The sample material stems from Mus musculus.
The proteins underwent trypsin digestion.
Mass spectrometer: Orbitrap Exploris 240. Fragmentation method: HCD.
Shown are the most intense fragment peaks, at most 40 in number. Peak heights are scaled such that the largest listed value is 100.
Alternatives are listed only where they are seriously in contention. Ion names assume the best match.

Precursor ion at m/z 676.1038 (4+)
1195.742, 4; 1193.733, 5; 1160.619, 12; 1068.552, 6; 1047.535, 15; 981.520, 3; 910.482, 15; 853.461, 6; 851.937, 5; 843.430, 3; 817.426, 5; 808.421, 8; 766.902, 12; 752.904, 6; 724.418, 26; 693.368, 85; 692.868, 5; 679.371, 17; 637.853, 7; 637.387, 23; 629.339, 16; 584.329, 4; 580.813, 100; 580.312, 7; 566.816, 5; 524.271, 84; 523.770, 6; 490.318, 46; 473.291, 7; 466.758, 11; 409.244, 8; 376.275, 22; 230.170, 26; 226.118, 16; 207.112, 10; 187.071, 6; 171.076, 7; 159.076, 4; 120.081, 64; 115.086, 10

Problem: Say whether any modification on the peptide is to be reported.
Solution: Yes, list a TMT 6/10/11-plex tag on the N-terminus, a TMT 6/10/11-plex tag on K2 and a TMT 6/10/11-plex tag on K18.

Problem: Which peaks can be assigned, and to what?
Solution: 376.28 [y1]; 490.32 [y2]; 637.39 [y3]; 724.42 [y4]; 853.46 [y5]; 910.48 [y6]; 981.52 [y7]; 1068.55 [y8]; 409.24 [b3(2+)]; 466.76 [b4(2+)]; 1047.54 [b5]; 524.27 [b5(2+)]; 1160.62 [b6]; 580.81 [b6(2+)]; 629.34 [b7(2+)]; 693.37 [b8(2+)]; 766.90 [b9(2+)]; 817.43 [b10(2+)]; 473.29 [y2-NH3]; 808.42 [b10-H2O(2+)]; 851.94 [b11-H2O(2+)]; 159.08 [internal SA]; 187.07 [internal GE]; 226.12 [internal PQ]; 120.08 [imm(F)]; 230.17 [intact tag]

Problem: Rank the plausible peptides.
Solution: [+229.1629]-DK[+229.1629]DDDLPQFTSAGESFNK[+229.1629] (secure, 99%)